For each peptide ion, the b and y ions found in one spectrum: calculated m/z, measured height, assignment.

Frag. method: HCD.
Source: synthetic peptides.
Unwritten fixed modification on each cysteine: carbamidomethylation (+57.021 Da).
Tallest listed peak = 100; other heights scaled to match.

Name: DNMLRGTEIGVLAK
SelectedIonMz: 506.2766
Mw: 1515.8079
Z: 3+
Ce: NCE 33
mzs: [147.113, 218.150, 230.077, 244.166, 300.708, 331.234, 361.118, 430.302, 487.324, 522.314, 578.856, 600.408, 630.303, 644.376, 687.324, 701.398, 729.451, 788.372, 887.520, 917.415, 1087.520]
intensities: [37, 49, 56, 1, 5, 41, 5, 11, 100, 22, 65, 35, 1, 82, 4, 5, 12, 4, 5, 26, 2]
assignment: ["y1", "y2", "b2", "y5²⁺", "y6²⁺", "y3", "b3", "y4", "y5", "y10²⁺", "y11²⁺", "y6", "b5", "y12²⁺", "b6", "y13²⁺", "y7", "b7", "y9", "b8", "b10"]

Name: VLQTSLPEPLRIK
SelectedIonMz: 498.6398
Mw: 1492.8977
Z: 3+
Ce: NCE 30
mzs: [147.113, 213.160, 260.197, 313.721, 341.218, 416.298, 426.769, 442.266, 483.311, 526.827, 529.298, 529.382, 577.351, 626.435, 641.380, 642.382, 697.922, 755.477, 852.530, 965.614, 1052.646, 1153.694]
intensities: [4, 26, 2, 22, 6, 3, 56, 2, 9, 6, 2, 3, 24, 79, 36, 14, 16, 9, 100, 6, 11, 4]
assignment: ["y1", "b2", "y2", "y5²⁺", "b3", "y3", "y7²⁺", "b4", "y8²⁺", "y9²⁺", "b5", "y4", "y10²⁺", "y5", "y11²⁺", "b6", "y12²⁺", "y6", "y7", "y8", "y9", "y10"]

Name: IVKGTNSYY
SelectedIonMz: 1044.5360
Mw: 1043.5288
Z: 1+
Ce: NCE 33
mzs: [213.160, 341.255, 345.145, 398.276, 499.324, 613.367, 700.399, 832.384, 863.462, 931.452]
intensities: [12, 7, 10, 16, 15, 15, 12, 100, 16, 10]
assignment: ["b2", "b3", "y2", "b4", "b5", "b6", "b7", "y7", "b8", "y8"]

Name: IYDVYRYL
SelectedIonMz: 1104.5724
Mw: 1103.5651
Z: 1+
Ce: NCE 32
mzs: [277.155, 295.165, 392.182, 451.266, 491.250, 614.330, 654.313, 713.398, 810.414, 828.425, 973.478, 991.488]
intensities: [8, 6, 48, 6, 14, 7, 4, 100, 32, 12, 9, 56]
assignment: ["b2", "y2", "b3", "y3", "b4", "y4", "b5", "y5", "b6", "y6", "b7", "y7"]

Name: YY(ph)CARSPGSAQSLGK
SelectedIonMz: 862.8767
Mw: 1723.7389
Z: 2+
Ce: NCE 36
mzs: [147.113, 204.134, 317.218, 404.250, 407.100, 518.191, 532.309, 561.707, 567.131, 597.226, 603.346, 638.168, 659.830, 661.255, 690.378, 704.771, 747.400, 781.345, 794.269, 844.452, 881.301, 931.484, 978.354, 1035.375, 1087.585, 1122.407, 1193.445, 1318.653, 1321.503, 1408.535, 1578.641]
intensities: [24, 100, 35, 43, 31, 7, 8, 18, 12, 18, 7, 2, 7, 15, 3, 9, 2, 7, 30, 17, 23, 7, 2, 12, 9, 9, 18, 2, 31, 6, 6]
assignment: ["y1", "y2", "y3", "y4", "b2", "b8²⁺", "y5", "b9²⁺", "b3", "b10²⁺", "y6", "b4", "y13²⁺", "b11²⁺", "y7", "b12²⁺", "y8", "y14²⁺", "b5", "y9", "b6", "y10", "b7", "b8", "y11", "b9", "b10", "y13", "b11", "b12", "b14"]

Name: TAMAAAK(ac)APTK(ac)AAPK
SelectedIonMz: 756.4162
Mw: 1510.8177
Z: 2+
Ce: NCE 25
mzs: [173.092, 244.166, 304.133, 315.203, 375.170, 386.240, 446.207, 498.298, 517.244, 533.816, 569.335, 604.854, 657.393, 670.374, 687.349, 754.446, 758.387, 825.483, 956.487, 995.588, 1066.625, 1126.593, 1137.663, 1197.630, 1208.700, 1268.667, 1339.740]
intensities: [6, 20, 16, 9, 15, 4, 17, 2, 16, 5, 5, 9, 1, 13, 25, 100, 24, 95, 1, 54, 58, 2, 37, 4, 14, 8, 2]
assignment: ["b2", "y2", "b3", "y3", "b4", "y4", "b5", "y9²⁺", "b6", "y10²⁺", "y11²⁺", "y12²⁺", "y6", "y13²⁺", "b7", "y7", "b8", "y8", "b10", "y9", "y10", "b11", "y11", "b12", "y12", "b13", "y13"]

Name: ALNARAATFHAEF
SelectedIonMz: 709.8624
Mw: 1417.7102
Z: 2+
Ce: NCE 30
mzs: [166.086, 185.128, 299.171, 366.166, 503.225, 526.310, 527.283, 562.802, 597.347, 617.802, 627.323, 650.293, 668.384, 674.344, 751.341, 769.432, 822.378, 893.415, 916.500, 1053.559, 1234.596]
intensities: [2, 3, 1, 1, 13, 3, 100, 70, 2, 3, 90, 3, 6, 1, 1, 11, 1, 2, 74, 12, 2]
assignment: ["y1", "b2", "b3", "y3", "y4", "b5", "b10²⁺", "b11²⁺", "b6", "y11²⁺", "b12²⁺", "y5", "b7", "y12²⁺", "y6", "b8", "y7", "y8", "b9", "b10", "y11"]

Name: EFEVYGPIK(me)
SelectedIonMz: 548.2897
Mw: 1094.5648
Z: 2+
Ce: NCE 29
mzs: [161.128, 277.118, 371.265, 406.161, 428.287, 591.350, 690.419, 819.461]
intensities: [8, 11, 9, 7, 53, 100, 40, 45]
assignment: ["y1", "b2", "y3", "b3", "y4", "y5", "y6", "y7"]

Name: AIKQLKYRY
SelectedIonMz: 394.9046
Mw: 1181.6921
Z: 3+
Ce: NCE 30
mzs: [185.128, 313.223, 315.174, 338.182, 435.745, 441.282, 499.793, 501.246, 556.335, 629.341, 742.425, 870.483]
intensities: [7, 2, 1, 11, 11, 5, 100, 37, 24, 22, 39, 36]
assignment: ["b2", "b3", "y4²⁺", "y2", "y6²⁺", "b4", "y7²⁺", "y3", "y8²⁺", "y4", "y5", "y6"]

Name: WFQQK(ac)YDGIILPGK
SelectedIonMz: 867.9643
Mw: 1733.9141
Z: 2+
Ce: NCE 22
mzs: [147.113, 204.134, 301.187, 334.155, 414.271, 462.214, 527.355, 590.272, 637.361, 661.332, 697.461, 701.390, 760.378, 774.925, 812.488, 923.441, 975.551, 1038.468, 1095.489, 1145.656, 1208.573, 1273.715, 1321.658, 1401.774, 1434.742]
intensities: [2, 2, 100, 5, 26, 6, 8, 4, 1, 1, 5, 23, 9, 4, 6, 4, 13, 4, 1, 7, 8, 9, 15, 5, 33]
assignment: ["y1", "y2", "y3", "b2", "y4", "b3", "y5", "b4", "y11²⁺", "b10²⁺", "y7", "y12²⁺", "b5", "y13²⁺", "y8", "b6", "y9", "b7", "b8", "y10", "b9", "y11", "b10", "y12", "b11"]